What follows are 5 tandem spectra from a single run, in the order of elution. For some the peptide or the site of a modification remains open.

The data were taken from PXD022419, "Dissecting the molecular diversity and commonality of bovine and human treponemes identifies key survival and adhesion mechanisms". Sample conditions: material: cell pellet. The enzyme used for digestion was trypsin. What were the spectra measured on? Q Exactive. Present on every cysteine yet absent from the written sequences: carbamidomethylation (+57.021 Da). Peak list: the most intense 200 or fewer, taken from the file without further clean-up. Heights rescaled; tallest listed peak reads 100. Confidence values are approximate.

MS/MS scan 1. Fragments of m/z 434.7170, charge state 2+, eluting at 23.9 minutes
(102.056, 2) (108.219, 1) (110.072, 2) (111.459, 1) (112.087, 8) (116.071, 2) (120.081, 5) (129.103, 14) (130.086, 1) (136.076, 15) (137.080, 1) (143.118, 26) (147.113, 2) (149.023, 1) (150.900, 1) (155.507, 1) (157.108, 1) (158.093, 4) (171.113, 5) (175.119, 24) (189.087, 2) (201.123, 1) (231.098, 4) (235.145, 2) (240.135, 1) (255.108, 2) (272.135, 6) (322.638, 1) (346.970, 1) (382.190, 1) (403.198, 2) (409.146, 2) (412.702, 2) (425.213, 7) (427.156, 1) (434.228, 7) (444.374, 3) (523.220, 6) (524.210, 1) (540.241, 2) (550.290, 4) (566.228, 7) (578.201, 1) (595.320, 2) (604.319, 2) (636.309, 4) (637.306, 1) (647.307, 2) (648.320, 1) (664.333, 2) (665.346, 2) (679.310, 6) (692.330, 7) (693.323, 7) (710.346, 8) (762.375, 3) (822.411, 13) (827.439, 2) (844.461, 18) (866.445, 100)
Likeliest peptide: TGRESYR (40%)
Fragment ions: E immonium (102.056), R-NH3 immonium (112.087), Y immonium (136.076), Y immonium M+1 (137.080), y1-H2O (157.108), y1-NH3 (158.093), y1 (175.119), y3 (425.213), y5-NH3 (693.323), y5 (710.346)

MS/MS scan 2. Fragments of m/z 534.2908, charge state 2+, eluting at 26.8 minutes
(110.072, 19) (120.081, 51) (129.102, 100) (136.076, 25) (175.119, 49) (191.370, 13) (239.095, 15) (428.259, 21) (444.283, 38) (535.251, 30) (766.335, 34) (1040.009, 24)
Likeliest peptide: no peptide assigned

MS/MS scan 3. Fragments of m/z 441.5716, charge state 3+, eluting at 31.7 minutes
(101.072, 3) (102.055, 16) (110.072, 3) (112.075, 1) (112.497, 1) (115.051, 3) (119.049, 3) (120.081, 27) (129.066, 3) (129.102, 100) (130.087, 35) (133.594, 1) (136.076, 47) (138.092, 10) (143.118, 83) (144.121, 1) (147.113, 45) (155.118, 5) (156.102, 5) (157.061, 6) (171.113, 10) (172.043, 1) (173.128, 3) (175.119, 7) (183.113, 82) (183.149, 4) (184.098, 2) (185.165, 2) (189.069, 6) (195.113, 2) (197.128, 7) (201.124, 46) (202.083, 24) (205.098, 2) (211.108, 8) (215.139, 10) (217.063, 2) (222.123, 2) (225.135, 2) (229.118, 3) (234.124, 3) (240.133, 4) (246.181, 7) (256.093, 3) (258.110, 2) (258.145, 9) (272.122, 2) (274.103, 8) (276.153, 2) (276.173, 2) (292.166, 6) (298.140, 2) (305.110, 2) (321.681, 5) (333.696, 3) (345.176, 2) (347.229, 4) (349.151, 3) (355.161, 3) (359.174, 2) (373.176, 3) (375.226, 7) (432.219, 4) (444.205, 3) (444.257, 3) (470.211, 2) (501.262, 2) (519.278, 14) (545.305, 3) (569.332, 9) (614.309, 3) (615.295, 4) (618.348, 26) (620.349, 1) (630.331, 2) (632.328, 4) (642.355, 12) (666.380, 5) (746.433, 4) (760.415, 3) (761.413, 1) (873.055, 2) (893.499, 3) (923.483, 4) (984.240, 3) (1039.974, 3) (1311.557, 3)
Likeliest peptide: EVSNFKVGDTVK (99%)
Matched intensity: 43% | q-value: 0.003
Fragment ions: a1 (102.055), F immonium (120.081), y1-H2O (129.102), y1-NH3 (130.087), y1 (147.113), a2 (201.124), b2-H2O (211.108), b2 (229.118), y2 (246.181), int GDT-H2O (256.093), int VGD (272.122), int GDT (274.103), b3-H2O (298.140), y3 (347.229), int SNF (349.151), y5-H2O (501.262), y5 (519.278), y6 (618.348), y7 (746.433), y8 (893.499)

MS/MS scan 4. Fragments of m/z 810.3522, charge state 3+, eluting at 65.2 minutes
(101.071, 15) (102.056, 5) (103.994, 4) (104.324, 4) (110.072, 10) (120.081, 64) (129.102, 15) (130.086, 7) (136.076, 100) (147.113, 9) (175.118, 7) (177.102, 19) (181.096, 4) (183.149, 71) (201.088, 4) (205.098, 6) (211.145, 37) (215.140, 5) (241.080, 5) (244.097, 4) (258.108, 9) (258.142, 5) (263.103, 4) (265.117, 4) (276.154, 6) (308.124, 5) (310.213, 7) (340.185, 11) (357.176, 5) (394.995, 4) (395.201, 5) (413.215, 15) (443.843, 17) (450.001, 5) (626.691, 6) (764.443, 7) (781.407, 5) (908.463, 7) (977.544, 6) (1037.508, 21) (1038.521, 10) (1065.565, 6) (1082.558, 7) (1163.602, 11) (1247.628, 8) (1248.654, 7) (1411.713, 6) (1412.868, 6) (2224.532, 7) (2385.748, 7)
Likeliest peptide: none found

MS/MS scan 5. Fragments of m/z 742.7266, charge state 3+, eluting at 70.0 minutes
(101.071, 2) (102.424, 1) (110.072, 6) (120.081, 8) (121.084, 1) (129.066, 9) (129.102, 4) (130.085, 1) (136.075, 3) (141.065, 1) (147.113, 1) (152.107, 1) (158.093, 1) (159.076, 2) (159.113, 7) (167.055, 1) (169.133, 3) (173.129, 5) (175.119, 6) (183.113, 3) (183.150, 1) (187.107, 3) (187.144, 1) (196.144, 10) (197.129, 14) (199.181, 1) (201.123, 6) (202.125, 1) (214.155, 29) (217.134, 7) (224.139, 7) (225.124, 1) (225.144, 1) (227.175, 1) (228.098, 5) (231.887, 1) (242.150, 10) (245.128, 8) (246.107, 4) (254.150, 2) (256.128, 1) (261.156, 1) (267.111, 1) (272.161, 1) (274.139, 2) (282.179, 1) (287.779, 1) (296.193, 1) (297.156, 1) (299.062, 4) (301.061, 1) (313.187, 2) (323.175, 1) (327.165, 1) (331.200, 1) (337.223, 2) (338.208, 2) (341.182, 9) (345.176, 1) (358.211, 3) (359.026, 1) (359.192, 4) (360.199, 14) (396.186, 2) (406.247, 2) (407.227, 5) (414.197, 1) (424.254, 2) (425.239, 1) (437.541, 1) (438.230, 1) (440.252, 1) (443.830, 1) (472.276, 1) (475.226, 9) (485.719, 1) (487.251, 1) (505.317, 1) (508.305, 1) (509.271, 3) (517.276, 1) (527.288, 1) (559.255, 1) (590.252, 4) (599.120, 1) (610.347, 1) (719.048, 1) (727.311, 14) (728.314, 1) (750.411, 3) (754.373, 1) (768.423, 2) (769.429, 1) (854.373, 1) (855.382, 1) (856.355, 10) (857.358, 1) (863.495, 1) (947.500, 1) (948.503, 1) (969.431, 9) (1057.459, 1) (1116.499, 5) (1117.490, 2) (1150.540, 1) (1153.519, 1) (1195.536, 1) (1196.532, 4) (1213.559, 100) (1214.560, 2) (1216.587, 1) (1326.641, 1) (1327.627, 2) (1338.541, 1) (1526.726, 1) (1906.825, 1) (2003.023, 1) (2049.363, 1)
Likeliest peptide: unidentified
Several fragments fit a peptide of similar m/z: QIISVSASLIPFLEHDDANR, charge 3, m/z 742.39; its peaks: y1 (175.119), b2 (242.150), y3 (360.199), y4 (475.226), y5 (590.252), y6 (727.311), y7 (856.355), y10 (1213.559), y11 (1326.641)